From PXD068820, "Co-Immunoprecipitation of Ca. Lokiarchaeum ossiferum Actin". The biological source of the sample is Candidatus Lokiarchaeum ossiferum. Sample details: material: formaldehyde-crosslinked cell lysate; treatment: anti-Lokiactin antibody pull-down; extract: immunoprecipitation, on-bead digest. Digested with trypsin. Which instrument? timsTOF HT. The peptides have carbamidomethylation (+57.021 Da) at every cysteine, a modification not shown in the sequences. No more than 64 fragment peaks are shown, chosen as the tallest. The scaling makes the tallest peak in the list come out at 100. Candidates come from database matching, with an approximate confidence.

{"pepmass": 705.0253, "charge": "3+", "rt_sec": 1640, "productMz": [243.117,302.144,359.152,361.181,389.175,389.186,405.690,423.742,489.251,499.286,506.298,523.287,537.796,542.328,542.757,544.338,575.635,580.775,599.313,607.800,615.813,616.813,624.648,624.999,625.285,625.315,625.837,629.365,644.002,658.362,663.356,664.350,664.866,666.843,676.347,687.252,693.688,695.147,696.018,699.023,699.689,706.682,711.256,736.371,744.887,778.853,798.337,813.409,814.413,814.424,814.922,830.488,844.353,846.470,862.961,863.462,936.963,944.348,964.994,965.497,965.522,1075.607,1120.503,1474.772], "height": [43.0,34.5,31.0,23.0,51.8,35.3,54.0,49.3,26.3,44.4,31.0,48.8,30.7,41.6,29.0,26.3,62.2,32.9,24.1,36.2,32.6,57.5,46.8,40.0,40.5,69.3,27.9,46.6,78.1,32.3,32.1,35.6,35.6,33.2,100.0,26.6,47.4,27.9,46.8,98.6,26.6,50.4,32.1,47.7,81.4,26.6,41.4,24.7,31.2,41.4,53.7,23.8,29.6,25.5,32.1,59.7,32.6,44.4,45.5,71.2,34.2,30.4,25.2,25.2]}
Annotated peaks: 389.186 (b4), 537.796 (y11^2), 625.315 (b6), 663.356 (y13^2), 699.023 (precursor-H2O^3), 736.371 (y14-NH3^2), 744.887 (y14^2), 778.853 (b16^2), 813.409 (y15^2), 862.961 (y16^2), 863.462 (y16^2 iso1), 964.994 (y18^2), 965.497 (y18^2 iso1)
Likeliest peptide: SPGFVHYNHSASGSGAIIRR - 0.90
Modifications: none
Chemical formula: C92H141N31O27
Error: -3.4 ppm
Intensity explained: 25%
Protein match: 30S ribosomal protein S19e (NEF87_001162, A0ABY6HPQ3)
Position in protein: 50-69
Organism: Candidatus Lokiarchaeum
Observed mass: 2112.054 Da
Residues the ladder does not order: S1-P2, G3-F4, N8-H9, S10-A16, I17-R20